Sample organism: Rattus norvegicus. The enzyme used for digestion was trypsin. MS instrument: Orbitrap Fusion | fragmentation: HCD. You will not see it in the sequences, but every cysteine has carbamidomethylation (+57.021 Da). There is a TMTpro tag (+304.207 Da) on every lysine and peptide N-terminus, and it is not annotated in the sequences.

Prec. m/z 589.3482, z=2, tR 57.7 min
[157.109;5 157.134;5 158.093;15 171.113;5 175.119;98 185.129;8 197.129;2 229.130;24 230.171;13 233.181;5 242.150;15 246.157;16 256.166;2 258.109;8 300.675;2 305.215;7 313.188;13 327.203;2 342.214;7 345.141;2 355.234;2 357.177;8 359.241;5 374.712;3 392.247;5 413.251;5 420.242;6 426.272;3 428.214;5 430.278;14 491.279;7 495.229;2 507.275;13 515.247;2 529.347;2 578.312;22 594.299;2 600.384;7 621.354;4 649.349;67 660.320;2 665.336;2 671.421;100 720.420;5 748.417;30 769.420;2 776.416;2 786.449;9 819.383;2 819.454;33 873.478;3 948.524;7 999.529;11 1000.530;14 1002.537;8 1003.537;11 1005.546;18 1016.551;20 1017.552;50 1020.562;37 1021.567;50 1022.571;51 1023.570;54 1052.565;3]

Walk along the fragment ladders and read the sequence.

The 2+ precursor ion, m/z 589.3482, has neutral mass 1176.682 Da.

y ions read from the C-terminal end; the starting point is water plus a proton (19.018):
y1 175.119: +156.101 = R
y2 246.157: +71.038 = A
y3 359.241: +113.084 = L/I
y4 430.278: +71.037 = A
y5 529.347: +99.069 = V
y6 600.384: +71.037 = A
y7 671.421: +71.037 = A
y8 786.449: +115.028 = D
Going from the last y ion to the whole peptide (MH+): 391.24 = S with the terminal +304.21

b series read N-terminus first; origin at a proton (1.007):
b1 392.247: +391.240 = S with the terminal +304.21
b2 507.275: +115.028 = D
b3 578.312: +71.037 = A
b4 649.349: +71.037 = A
b5 748.417: +99.068 = V
b6 819.454: +71.037 = A
Spacing between the final b ion and MH+ minus water: 340.22 = a stretch of undetermined residues

We match the spectrum to SDAAVAIAR, calculated mass 1176.679 Da. Caveat: nothing in these steps tells L from I.

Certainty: 99%
Explained peaks:
| m/z | ion |
|---|---|
| 175.119 | y1 |
| 246.157 | y2 |
| 359.241 | y3 |
| 430.278 | y4 |
| 529.347 | y5 |
| 600.384 | y6 |
| 671.421 | y7 |
| 786.449 | y8 |
| 392.247 | b1 |
| 507.275 | b2 |
| 578.312 | b3 |
| 649.349 | b4 |
| 748.417 | b5 |
| 819.454 | b6 |
| 157.109 | y1-H2O |
| 158.093 | y1-NH3 |
| 229.130 | y2-NH3 |
| 342.214 | y3-NH3 |
| 413.251 | y4-NH3 |
| 769.420 | y8-NH3 |
| 621.354 | a4 |
| 720.420 | a5 |
| 157.134 | internal AI-CO |
| 171.113 | internal AV |
| 185.129 | internal AI |
| 242.150 | internal AAV |
| 256.166 | internal AIA |
| 258.109 | internal DAA |
| 313.188 | internal AAVA |
| 355.234 | internal AVAI |
| 357.177 | internal DAAV |
| 305.215 | whole tag |